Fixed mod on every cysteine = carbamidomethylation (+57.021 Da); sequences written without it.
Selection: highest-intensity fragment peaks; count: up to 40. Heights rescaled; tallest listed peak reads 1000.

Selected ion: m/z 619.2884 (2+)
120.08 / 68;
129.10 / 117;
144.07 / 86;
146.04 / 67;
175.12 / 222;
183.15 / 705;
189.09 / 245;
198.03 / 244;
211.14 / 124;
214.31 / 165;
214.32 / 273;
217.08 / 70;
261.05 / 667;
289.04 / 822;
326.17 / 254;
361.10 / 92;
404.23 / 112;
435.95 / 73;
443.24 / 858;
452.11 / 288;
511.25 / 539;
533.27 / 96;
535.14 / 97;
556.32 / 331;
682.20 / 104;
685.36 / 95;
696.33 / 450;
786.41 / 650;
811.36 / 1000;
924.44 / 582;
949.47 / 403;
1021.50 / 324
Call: DTPLDYETQR
Assignment confidence: 0.99
Close rivals: none
Elemental formula: C52H80N14O21
Monoisotopic mass: 1236.5622 Da
Mass error: +0.0 ppm
Intensity explained: 38%
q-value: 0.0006
Protein match: Protocadherin fat-like protein (M1SUQ8)
Location: 634-643
Species: Stylophora pistillata
Cleavage: one end was not made by the enzyme
Residues whose order the peaks leave open: D1-T2, T8-Q9
Ions assigned: 175.12 -> y1, 189.09 -> a2, 217.08 -> b2, 326.17 -> int. PLD, 404.23 -> y3, 511.25 -> y8 2+, 533.27 -> y4, 696.33 -> y5, 811.36 -> y6, 924.44 -> y7, 1021.50 -> y8

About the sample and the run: Organism of origin: Stylophora pistillata. The sample: material: skeleton (cleaned skeletal powder); treatment: BS3 cross-linking; extract: EDTA-soluble skeletal organic matrix. Digest: trypsin. Instrument | Q Exactive HF.